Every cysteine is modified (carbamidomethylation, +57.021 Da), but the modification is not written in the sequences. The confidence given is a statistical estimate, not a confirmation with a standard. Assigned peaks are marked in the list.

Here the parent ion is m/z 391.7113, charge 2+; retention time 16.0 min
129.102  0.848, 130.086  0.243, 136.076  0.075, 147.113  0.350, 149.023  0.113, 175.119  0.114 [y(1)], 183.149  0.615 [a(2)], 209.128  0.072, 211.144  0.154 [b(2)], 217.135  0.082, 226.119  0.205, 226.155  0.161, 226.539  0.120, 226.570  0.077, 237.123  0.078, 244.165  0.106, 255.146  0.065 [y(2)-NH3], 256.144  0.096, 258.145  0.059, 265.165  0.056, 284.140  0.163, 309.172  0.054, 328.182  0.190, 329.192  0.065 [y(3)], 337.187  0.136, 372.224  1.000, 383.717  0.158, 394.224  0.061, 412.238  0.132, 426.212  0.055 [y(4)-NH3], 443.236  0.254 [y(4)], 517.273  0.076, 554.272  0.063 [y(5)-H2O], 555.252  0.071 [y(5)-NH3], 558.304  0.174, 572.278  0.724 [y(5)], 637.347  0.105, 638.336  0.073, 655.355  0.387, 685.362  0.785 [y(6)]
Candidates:
- PLENGPR (99%)
Molecular formula: C33H55N11O11; Explained intensity: 35%; Bond coverage: 5 of 6; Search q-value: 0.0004; Protein: DNA replication and repair protein RadC (Ferpe_0598, H9UB35); Protein positions: 2-8; Organism: Fervidobacterium pennivorans; Precursor neutral mass: 781.408 Da

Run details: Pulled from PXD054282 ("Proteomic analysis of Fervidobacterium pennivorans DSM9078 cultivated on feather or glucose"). This one is from Fervidobacterium pennivorans DSM 9078. Conditions of this sample: strain: DSM 9078; genome: CP003260. The digestion used trypsin. Run on Orbitrap Exploris 480.